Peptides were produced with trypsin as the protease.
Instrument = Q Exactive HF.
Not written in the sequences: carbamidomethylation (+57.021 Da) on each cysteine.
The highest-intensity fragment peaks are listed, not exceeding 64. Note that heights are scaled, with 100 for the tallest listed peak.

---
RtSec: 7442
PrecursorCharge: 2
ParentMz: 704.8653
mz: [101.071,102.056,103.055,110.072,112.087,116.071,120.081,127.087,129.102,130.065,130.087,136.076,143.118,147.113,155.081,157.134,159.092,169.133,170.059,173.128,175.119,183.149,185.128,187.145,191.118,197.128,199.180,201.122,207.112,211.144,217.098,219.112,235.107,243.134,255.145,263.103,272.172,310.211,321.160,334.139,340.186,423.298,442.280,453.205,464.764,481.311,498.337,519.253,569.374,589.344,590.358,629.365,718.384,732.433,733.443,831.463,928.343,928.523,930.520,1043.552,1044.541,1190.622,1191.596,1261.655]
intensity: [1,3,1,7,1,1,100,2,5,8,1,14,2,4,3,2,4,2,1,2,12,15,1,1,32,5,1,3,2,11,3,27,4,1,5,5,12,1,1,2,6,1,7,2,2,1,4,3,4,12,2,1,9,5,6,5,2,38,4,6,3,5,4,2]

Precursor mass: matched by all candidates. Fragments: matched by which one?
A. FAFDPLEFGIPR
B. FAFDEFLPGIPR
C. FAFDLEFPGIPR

Final answer: A, FAFDPLEFGIPR. Count of matched b and y ions: 12 for A, 9 for B and 9 for C.

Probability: 0.99
Assignments: 120.081: imm. F, 928.523: y8, 191.118: a2, 219.112: b2, 183.149: internal PL-28, 589.344: y5, 272.172: y2, 175.119: y1, 211.144: internal PL, 718.384: y6, 442.280: y4, 340.186: internal PLE, 1043.552: y9, 1190.622: y10, 263.103: internal FD, 255.145: y2-17, 831.463: y7, 235.107: internal FD-28, 102.056: imm. E, 334.139: internal AFD, 464.764: y8^2+, 1261.655: y11, 243.134: internal LE, 112.087: imm. R-17